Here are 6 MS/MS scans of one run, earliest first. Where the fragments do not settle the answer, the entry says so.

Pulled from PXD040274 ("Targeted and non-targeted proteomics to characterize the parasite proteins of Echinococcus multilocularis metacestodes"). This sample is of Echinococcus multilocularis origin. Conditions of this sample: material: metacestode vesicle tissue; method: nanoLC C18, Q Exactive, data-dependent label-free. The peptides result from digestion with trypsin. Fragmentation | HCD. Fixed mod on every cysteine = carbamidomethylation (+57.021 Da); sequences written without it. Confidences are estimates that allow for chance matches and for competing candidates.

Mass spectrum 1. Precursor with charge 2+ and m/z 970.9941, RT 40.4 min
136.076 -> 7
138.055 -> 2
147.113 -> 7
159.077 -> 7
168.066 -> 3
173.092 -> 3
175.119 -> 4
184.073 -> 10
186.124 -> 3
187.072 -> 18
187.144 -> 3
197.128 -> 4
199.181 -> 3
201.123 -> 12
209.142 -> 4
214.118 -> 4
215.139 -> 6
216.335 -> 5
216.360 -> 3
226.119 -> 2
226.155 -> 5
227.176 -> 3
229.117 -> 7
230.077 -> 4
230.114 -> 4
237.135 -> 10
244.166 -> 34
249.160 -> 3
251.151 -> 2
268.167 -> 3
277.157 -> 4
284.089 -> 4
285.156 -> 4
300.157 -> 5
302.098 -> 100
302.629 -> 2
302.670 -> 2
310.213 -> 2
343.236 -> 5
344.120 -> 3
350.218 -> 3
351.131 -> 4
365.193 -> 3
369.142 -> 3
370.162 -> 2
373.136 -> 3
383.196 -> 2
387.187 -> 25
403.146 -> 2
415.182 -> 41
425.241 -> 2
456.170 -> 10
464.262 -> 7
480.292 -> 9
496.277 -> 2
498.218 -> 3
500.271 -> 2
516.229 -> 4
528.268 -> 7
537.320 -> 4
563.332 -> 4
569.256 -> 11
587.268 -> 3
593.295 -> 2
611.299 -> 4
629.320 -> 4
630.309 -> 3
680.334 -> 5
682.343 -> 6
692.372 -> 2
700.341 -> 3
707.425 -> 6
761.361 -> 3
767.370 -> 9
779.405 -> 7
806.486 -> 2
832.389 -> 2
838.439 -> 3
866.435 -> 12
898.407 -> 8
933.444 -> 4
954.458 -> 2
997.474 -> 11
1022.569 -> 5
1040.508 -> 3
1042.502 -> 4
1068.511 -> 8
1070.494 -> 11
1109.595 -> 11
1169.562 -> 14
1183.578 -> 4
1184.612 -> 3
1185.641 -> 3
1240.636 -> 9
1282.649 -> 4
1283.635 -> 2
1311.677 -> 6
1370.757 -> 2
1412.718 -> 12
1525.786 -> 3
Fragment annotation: 147.113 -> y1; 159.077 -> a2; 173.092 -> int. TA; 186.124 -> int. VN-CO; 187.072 -> b2; 187.144 -> int. IT-CO; 197.128 -> int. VP; 199.181 -> int. II-CO; 201.123 -> int. DI-CO; 209.142 -> int. HV-CO; 214.118 -> int. VN; 215.139 -> int. IT; 226.155 -> y2-H2O; 227.176 -> int. II; 229.117 -> int. DI; 237.135 -> int. HV; 244.166 -> y2; 251.151 -> int. IH; 284.089 -> b3-H2O; 300.157 -> int. ADI; 302.098 -> b3; 343.236 -> y3; 350.218 -> int. IHV; 365.193 -> int. NIH; 387.187 -> a4; 415.182 -> b4; 464.262 -> int. VNIH; 480.292 -> y4; 500.271 -> a5; 528.268 -> b5; 611.299 -> b6-H2O; 629.320 -> b6; 682.343 -> b7-H2O; 700.341 -> b7; 707.425 -> y6; 806.486 -> y7; 1022.569 -> y9; 1109.595 -> y10; 1240.636 -> y11; 1311.677 -> y12; 1412.718 -> y13; 1525.786 -> y14
Interpretation: DADIITAMSSEVNIHVPK at M+1
Confidence: 99%
Modified residues: none; From protein: Adenylyl cyclase-associated protein (EmuJ_000897100, A0A068YG57)

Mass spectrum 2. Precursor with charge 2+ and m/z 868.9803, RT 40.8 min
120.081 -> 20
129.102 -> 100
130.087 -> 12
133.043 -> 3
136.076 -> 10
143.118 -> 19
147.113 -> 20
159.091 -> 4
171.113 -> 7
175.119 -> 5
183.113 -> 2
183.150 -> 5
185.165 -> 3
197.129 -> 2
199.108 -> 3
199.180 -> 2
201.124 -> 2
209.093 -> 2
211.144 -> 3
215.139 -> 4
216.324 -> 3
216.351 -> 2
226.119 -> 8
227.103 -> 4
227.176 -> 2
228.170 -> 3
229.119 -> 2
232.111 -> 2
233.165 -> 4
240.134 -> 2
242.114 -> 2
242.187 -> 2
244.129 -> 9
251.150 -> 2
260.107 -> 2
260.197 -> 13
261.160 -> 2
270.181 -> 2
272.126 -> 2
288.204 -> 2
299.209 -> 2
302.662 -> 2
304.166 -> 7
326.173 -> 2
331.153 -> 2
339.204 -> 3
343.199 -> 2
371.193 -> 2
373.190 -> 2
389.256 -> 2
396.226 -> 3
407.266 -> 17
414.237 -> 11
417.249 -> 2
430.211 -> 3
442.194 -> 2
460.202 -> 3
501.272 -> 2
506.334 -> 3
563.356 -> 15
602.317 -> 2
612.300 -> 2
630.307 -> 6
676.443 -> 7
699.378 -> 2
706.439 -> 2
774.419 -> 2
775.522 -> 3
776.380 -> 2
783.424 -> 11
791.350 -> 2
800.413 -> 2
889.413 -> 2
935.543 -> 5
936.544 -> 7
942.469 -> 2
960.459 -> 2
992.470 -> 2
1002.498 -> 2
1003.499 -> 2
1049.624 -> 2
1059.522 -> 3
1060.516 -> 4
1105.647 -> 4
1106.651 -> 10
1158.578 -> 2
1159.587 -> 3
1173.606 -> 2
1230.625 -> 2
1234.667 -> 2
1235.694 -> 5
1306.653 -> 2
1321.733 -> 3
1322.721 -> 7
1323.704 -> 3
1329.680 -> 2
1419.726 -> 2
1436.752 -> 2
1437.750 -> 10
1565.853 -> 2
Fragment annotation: 120.081 -> imm F; 129.102 -> y1-H2O; 130.087 -> y1-NH3; 133.043 -> imm C(cam); 143.118 -> a2; 147.113 -> y1; 171.113 -> b2; 242.187 -> y2-H2O; 260.197 -> y2; 270.181 -> int. VIG; 299.209 -> b3; 304.166 -> int. GVF; 343.199 -> int. VKD; 373.190 -> int. LCV; 389.256 -> y3-H2O; 396.226 -> b4-H2O; 407.266 -> y3; 414.237 -> b4; 417.249 -> int. IGVF; 430.211 -> int. GLCV; 460.202 -> int. KDSE; 501.272 -> b5; 506.334 -> y4; 563.356 -> y5; 602.317 -> a6; 612.300 -> b6-H2O; 630.307 -> b6; 676.443 -> y6; 774.419 -> y14-NH3(2+); 775.522 -> y7; 800.413 -> b8; 935.543 -> y8; 936.544 -> y8 M+1; 960.459 -> b9; 1059.522 -> b10; 1060.516 -> b10 M+1; 1105.647 -> y10; 1106.651 -> y10 M+1; 1321.733 -> y12; 1419.726 -> y13-NH3; 1436.752 -> y13; 1437.750 -> y13 M+1
Interpretation: AVKDSEGLCVIGVFLK at M+2
Confidence: 99%
Modified residues: only the fixed ones; From protein: Carbonic anhydrase (EmuJ_000535400, A0A068Y7B2)

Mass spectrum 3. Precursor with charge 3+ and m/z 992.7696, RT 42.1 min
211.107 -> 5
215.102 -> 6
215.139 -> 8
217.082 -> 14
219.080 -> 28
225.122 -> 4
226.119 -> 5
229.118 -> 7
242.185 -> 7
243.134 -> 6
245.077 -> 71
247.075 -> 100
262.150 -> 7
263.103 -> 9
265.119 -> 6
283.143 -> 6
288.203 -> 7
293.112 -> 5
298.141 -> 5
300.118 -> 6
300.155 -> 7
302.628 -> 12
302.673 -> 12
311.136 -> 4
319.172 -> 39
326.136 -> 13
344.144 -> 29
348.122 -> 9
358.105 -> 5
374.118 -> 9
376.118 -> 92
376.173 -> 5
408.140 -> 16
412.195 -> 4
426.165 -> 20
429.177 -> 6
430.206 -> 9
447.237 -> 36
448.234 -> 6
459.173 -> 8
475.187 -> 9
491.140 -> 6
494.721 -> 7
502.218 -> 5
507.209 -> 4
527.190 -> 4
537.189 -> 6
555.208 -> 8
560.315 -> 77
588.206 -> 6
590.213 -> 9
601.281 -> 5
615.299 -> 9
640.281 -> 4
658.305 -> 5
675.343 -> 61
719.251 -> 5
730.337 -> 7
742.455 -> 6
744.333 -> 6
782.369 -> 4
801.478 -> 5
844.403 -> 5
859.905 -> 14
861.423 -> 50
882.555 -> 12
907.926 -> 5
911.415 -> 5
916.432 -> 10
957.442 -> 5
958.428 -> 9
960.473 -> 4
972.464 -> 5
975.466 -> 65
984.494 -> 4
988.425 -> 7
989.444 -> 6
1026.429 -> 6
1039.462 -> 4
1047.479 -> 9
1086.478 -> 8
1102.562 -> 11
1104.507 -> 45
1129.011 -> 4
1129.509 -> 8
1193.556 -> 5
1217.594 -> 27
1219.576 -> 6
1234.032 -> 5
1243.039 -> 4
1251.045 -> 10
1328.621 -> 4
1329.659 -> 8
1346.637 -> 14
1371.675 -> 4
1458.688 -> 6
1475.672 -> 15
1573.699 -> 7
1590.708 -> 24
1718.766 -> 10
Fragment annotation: 211.107 -> int. EV-H2O; 215.102 -> int. VD; 215.139 -> int. EL-CO; 217.082 -> int. DE-CO; 219.080 -> a2; 225.122 -> int. EL-H2O; 229.118 -> int. EV; 242.185 -> int. LK; 243.134 -> int. EL; 245.077 -> int. DE; 247.075 -> b2; 262.150 -> y2; 263.103 -> int. FD; 265.119 -> int. EY-CO; 293.112 -> int. EY; 319.172 -> y3; 326.136 -> int. DEV-H2O; 344.144 -> int. DEV; 348.122 -> a3; 358.105 -> b3-H2O; 374.118 -> int. DEE; 376.118 -> b3; 408.140 -> int. DEY; 426.165 -> int. YFD; 430.206 -> y4-NH3; 447.237 -> y4; 459.173 -> int. DEVD; 475.187 -> b4; 502.218 -> int. KDEE; 507.209 -> int. VDEY; 555.208 -> int. DEYF; 560.315 -> y5; 590.213 -> b5; 675.343 -> y6; 719.251 -> b6; 844.403 -> y7-NH3; 859.905 -> y14(2+); 861.423 -> y7; 907.926 -> y15-NH3(2+); 916.432 -> y15(2+); 957.442 -> y8-H2O; 958.428 -> y8-NH3; 975.466 -> y8; 1047.479 -> y17(2+); 1104.507 -> y9; 1129.011 -> y18(2+); 1129.509 -> y18(2+) M+1; 1193.556 -> y19(2+); 1217.594 -> y10; 1251.045 -> y20(2+); 1328.621 -> y11-H2O; 1346.637 -> y11; 1475.672 -> y12; 1573.699 -> y13-NH3; 1590.708 -> y13
Interpretation: MDEVDEYFDLKDEELENWDIQGSR at M+1
Confidence: 99%
Modified residues: none; From protein: Sorting nexin 2 (EmuJ_000828200, A0A068Y7D1)

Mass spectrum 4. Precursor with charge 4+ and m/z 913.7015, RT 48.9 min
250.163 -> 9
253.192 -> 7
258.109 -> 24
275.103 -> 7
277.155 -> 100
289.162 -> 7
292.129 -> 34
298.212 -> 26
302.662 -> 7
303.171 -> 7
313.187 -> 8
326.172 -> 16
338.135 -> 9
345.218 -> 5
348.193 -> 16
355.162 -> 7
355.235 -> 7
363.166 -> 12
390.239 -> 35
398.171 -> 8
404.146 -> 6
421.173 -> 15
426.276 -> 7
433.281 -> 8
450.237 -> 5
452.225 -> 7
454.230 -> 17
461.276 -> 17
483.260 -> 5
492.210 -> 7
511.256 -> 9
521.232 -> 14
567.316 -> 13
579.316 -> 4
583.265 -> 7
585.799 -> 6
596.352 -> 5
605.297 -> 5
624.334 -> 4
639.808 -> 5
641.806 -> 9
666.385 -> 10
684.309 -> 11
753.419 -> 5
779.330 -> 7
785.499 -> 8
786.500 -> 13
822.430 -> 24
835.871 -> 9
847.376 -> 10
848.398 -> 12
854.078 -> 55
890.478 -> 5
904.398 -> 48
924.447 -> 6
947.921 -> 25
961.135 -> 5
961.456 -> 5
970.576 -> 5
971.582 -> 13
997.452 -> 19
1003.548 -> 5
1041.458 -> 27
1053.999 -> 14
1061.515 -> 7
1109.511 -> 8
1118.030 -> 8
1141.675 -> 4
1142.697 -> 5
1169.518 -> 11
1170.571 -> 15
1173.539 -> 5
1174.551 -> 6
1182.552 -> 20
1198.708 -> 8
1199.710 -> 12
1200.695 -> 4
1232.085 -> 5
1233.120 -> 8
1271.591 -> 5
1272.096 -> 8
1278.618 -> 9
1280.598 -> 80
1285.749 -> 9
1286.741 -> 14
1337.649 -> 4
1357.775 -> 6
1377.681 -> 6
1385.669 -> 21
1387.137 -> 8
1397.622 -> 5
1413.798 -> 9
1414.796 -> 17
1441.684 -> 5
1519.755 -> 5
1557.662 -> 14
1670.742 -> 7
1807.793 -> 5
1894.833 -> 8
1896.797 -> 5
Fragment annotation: 258.109 -> int. QE; 277.155 -> b2; 289.162 -> y3; 292.129 -> int. YQ; 298.212 -> int. LLA; 326.172 -> int. PVE; 348.193 -> int. LAY; 355.162 -> int. QEP; 363.166 -> int. AYQ; 390.239 -> b3; 421.173 -> int. YQE; 433.281 -> a4; 452.225 -> y4; 454.230 -> int. PVEQ; 461.276 -> b4; 492.210 -> int. AYQE; 521.232 -> y9(2+); 567.316 -> int. PVEQL; 583.265 -> y5; 624.334 -> b5; 641.806 -> y11(2+); 666.385 -> int. PVEQLV; 684.309 -> y6; 779.330 -> y13(2+); 835.871 -> y14(2+); 847.376 -> y7; 854.078 -> y22(3+); 904.398 -> y8; 947.921 -> y16(2+); 961.456 -> b8-NH3; 997.452 -> y17(2+); 1041.458 -> y9; 1053.999 -> y18(2+); 1109.511 -> y19-NH3(2+); 1118.030 -> y19(2+); 1169.518 -> y10; 1173.539 -> y20-H2O(2+); 1182.552 -> y20(2+); 1232.085 -> y21(2+); 1233.120 -> b21-NH3(2+); 1271.591 -> y22-H2O(2+); 1272.096 -> y22-NH3(2+); 1280.598 -> y22(2+); 1385.669 -> y24(2+); 1397.622 -> y12; 1441.684 -> y25-NH3(2+); 1557.662 -> y13; 1670.742 -> y14; 1807.793 -> y15; 1894.833 -> y16
Interpretation: YLLAYQEPIPVEQLVSHICDIQHGYTMYGGR at M+1
Confidence: 98%
Modified residues: only the fixed ones; From protein: Proteasome subunit alpha type (EmuJ_000864950, A0A068YCM8)

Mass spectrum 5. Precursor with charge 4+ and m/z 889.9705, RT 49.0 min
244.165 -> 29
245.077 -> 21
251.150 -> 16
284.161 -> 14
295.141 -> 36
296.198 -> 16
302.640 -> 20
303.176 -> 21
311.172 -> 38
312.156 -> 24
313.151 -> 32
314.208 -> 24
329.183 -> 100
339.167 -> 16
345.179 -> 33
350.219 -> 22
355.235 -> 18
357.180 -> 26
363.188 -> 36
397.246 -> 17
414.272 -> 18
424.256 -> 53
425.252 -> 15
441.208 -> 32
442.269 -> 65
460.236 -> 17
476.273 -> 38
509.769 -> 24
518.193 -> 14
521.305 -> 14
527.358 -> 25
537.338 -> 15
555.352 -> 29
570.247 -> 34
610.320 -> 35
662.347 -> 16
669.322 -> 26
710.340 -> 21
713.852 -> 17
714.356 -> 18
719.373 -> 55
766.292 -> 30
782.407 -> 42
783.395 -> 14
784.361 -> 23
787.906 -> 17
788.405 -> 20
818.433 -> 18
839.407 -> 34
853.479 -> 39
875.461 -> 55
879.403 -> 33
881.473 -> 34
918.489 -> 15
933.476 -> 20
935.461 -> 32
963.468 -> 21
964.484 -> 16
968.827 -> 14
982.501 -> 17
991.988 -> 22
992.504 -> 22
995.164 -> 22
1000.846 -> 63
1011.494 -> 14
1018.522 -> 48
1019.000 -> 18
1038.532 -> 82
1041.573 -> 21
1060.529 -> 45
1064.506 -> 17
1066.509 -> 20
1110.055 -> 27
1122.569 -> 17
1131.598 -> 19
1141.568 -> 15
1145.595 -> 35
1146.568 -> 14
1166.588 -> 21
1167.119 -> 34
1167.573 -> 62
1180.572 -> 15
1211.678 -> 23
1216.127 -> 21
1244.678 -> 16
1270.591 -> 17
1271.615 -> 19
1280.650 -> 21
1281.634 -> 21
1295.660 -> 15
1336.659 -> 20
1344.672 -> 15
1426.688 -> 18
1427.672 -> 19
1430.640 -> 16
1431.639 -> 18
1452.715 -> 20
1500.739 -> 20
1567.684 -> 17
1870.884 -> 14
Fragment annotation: 295.141 -> int. PSQ-H2O; 296.198 -> b3-H2O; 311.172 -> int. LSQ-H2O; 313.151 -> int. PSQ; 314.208 -> b3; 329.183 -> int. LSQ; 345.179 -> y3-H2O; 350.219 -> int. LVH; 363.188 -> y3; 414.272 -> a4; 424.256 -> b4-H2O; 441.208 -> int. PSQQ; 442.269 -> b4; 476.273 -> y4; 527.358 -> a5; 537.338 -> b5-H2O; 555.352 -> b5; 570.247 -> int. PSQQE; 662.347 -> y5; 669.322 -> int. PSQQEV; 713.852 -> y12(2+); 714.356 -> y12(2+) M+1; 719.373 -> y6; 818.433 -> y7; 875.461 -> y8; 935.461 -> y16(2+); 991.988 -> y17(2+); 1000.846 -> y26(3+); 1038.532 -> y9; 1060.529 -> y18(2+); 1110.055 -> y19(2+); 1166.588 -> y20(2+); 1167.573 -> y10; 1216.127 -> y21(2+); 1280.650 -> y22(2+); 1295.660 -> y11; 1344.672 -> y23(2+); 1426.688 -> y12; 1500.739 -> y26(2+)
Interpretation: LLSQLPSQQEVLVHLLNTDMKEYGVGWIESK at M+2
Confidence: 95%
Modified residues: none; From protein: Ubiquitin associated translation elongation factor EF1B (EmuJ_000961700, A0A068YBL2)

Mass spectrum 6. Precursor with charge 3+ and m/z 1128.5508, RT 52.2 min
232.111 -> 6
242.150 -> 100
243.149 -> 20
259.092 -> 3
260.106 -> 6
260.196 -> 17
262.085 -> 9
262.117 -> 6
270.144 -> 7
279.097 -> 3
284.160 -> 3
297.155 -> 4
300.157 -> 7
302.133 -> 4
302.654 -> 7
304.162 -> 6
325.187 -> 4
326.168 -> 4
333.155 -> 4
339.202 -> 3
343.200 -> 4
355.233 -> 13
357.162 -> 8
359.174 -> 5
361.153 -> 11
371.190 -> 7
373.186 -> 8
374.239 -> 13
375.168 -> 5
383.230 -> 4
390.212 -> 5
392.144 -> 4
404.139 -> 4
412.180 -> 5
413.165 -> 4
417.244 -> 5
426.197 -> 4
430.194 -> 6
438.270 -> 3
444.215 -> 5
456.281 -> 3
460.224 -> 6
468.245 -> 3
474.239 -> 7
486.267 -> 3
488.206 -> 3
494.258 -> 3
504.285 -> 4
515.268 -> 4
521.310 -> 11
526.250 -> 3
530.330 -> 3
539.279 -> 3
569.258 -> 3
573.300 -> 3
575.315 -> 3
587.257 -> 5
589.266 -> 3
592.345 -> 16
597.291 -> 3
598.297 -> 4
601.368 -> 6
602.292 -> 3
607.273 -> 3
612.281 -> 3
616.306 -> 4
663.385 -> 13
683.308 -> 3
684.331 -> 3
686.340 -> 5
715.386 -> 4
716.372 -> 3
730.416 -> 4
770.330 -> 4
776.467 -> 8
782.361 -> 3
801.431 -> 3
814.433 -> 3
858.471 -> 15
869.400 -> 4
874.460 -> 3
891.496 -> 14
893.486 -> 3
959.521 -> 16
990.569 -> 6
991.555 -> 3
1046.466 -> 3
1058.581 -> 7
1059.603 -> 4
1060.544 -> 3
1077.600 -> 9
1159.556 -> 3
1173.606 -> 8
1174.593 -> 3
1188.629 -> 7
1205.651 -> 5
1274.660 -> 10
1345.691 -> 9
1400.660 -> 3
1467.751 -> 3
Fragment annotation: 304.162 -> y2; 417.244 -> y3; 426.197 -> b4-H2O; 444.215 -> b4; 530.330 -> y4; 601.368 -> y5; 612.281 -> b5-H2O; 730.416 -> y6; 801.431 -> y7; 858.471 -> y8; 959.521 -> y9; 1058.581 -> y10; 1173.606 -> y11; 1274.660 -> y12; 1345.691 -> y13
Interpretation: DLQSWMNTM[Oxidation]NALVSSNDLATDVTGAEALIER at M+2
Confidence: 40%
Lower-ranked matches: DLQSWM[Oxidation]NTMNALVSSNDLATDVTGAEALIER at M+2 35%